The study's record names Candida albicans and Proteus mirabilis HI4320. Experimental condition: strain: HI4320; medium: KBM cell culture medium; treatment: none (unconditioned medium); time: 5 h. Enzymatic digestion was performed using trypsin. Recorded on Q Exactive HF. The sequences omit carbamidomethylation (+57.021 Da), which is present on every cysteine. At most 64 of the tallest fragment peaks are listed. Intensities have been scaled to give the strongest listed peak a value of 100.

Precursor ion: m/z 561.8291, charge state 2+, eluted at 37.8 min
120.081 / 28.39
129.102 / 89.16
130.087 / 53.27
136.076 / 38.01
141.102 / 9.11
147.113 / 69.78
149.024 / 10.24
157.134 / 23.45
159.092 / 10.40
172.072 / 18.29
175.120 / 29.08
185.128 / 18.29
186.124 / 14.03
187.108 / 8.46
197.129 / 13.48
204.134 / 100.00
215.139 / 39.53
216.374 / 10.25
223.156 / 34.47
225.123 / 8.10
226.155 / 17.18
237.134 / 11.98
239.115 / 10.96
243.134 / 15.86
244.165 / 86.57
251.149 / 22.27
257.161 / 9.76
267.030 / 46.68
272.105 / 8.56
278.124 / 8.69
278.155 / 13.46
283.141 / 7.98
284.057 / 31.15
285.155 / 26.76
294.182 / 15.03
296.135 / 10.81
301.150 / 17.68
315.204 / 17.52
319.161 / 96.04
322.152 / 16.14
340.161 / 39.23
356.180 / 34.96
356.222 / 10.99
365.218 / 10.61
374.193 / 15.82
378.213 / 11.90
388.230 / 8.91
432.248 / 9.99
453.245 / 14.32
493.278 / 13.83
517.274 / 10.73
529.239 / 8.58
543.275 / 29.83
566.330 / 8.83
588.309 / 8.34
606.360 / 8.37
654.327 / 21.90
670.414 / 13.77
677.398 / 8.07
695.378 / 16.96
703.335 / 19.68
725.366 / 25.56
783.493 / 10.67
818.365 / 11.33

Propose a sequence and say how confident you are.
  TTHILEIAPK [0.99]

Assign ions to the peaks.
- 129.102: y1-H2O+
- 130.087: y1-NH3+
- 147.113: y1+
- 226.155: y2-H2O+
- 244.165: y2+
- 315.204: y3+
- 322.152: b3-H2O+
- 340.161: b3+
- 453.245: b4+
- 493.278: internal HILE
- 566.330: b5+
- 670.414: y6+
- 695.378: b6+
- 783.493: y7+
Likely also present: HVHIYDVNGEEVNR, charge 3, m/z 560.94; its peaks: y1+ 175.120, b2+ 237.134, b3+ 374.193, y3+ 388.230, y4+ 517.274, y6+ 703.335